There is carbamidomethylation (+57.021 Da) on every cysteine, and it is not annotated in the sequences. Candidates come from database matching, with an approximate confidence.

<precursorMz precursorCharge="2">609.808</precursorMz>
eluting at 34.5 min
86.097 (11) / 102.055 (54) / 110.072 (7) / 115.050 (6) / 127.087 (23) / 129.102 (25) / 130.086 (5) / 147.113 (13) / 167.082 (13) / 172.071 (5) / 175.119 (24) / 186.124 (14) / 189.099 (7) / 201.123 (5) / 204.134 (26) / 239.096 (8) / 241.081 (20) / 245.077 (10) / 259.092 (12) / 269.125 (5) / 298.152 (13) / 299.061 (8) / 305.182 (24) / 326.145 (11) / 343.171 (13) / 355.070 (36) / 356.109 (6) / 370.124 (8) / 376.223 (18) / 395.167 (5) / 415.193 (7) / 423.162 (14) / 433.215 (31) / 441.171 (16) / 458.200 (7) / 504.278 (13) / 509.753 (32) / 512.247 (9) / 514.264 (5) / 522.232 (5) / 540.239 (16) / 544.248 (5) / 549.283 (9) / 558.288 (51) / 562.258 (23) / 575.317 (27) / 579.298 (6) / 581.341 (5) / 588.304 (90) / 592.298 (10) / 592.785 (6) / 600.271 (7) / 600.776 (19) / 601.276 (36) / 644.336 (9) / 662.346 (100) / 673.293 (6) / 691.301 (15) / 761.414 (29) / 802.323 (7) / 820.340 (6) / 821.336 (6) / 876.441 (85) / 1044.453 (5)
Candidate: (carb)-GGGKDVSAQATGK - 0.80; or GGGK(carb)DVSAQATGK - 0.20
The site of the modification is ambiguous.
Protein: Alanine--tRNA ligase, cytoplasmic (AARS1, P49588); Species: Homo sapiens
Peaks accounted for, taking the likeliest candidate: 115.050 -> int(GG), 129.102 -> y1-H2O, 130.086 -> y1-NH3, 147.113 -> y1, 186.124 -> y2-H2O, 204.134 -> y2, 305.182 -> y3, 326.145 -> b4-NH3, 343.171 -> b4, 376.223 -> y4, 441.171 -> b5-NH3, 458.200 -> b5, 504.278 -> y5, 540.239 -> b6-NH3, 558.288 -> y6-NH3, 575.317 -> y6, 644.336 -> y7-H2O, 662.346 -> y7, 761.414 -> y8, 876.441 -> y9

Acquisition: The sample derives from Homo sapiens. Sample details: material: glioblastoma cell line cells. The technique used to fragment the peptides was HCD.